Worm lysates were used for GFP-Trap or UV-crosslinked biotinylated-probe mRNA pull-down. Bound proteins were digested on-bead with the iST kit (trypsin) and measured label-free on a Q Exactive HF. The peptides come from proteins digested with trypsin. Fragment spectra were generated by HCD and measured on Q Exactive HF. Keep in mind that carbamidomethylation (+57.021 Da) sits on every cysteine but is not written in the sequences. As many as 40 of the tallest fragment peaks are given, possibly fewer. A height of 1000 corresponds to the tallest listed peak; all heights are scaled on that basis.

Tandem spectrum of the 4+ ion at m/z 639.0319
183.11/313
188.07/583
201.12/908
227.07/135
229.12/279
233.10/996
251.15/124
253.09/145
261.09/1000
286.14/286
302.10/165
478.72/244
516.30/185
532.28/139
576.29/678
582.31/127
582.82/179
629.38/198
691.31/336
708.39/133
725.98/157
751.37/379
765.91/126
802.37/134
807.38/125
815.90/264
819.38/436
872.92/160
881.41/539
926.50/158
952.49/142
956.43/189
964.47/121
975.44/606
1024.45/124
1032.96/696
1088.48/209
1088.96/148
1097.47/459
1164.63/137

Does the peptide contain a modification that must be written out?
Negative.

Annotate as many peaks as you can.
261.09 b2; 233.10 a2; 201.12 internal-EV-CO; 1032.96 y16(2+); 576.29 y4; 975.44 y15(2+); 881.41 y13(2+); 1097.47 y17(2+); 819.38 y6; 751.37 y11(2+); 691.31 y5; 229.12 internal-EV; 815.90 y12(2+); 478.72 y7(2+); 1088.48 y17-H2O(2+); 956.43 y7; 302.10 internal-EDG; 1088.96 y17-NH3(2+); 807.38 y12-NH3(2+); 251.15 internal-IH; 1024.45 y16-NH3(2+)

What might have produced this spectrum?
MEVEDGMMEFREIHQDTWNR
How sure: 0.99

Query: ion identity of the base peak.
Ion b2 is the peak at m/z 261.09: the first 2 residues (ME), charge 1+.